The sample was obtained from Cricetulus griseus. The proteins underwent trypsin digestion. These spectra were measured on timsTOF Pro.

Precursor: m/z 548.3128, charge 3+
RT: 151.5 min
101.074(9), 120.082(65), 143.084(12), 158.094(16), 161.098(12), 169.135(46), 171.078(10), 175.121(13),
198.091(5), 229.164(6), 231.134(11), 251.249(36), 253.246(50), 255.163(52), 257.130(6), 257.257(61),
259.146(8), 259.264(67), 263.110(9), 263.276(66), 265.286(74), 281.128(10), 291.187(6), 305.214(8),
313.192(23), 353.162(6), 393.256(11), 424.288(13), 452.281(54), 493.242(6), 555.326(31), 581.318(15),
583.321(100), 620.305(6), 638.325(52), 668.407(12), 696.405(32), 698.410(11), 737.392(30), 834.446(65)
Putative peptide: [+304.2071]-FMILPVGASTFR (0.99)
Mods: a TMTpro tag on the N-terminus; Formula: C71[13C]7H124N16[15N]2O18S; Calculated monoisotopic mass: 1641.9237 Da; Precursor error: -4.3 ppm; Cleavages seen: 7 of 11; Observed mass: 1641.917 Da; Cleavage: one end was not made by the enzyme; Order not fixed by the main ion series: G7-F11
Marked peaks: 120.082 [F immonium], 158.094 [y1-NH3], 175.121 [y1], 305.214 [tag ion], 424.288 [a1], 452.281 [b1], 493.242 [y4-NH3], 555.326 [a2], 583.321 [b2], 638.325 [y6], 668.407 [a3], 696.405 [b3], 737.392 [y7], 834.446 [y8]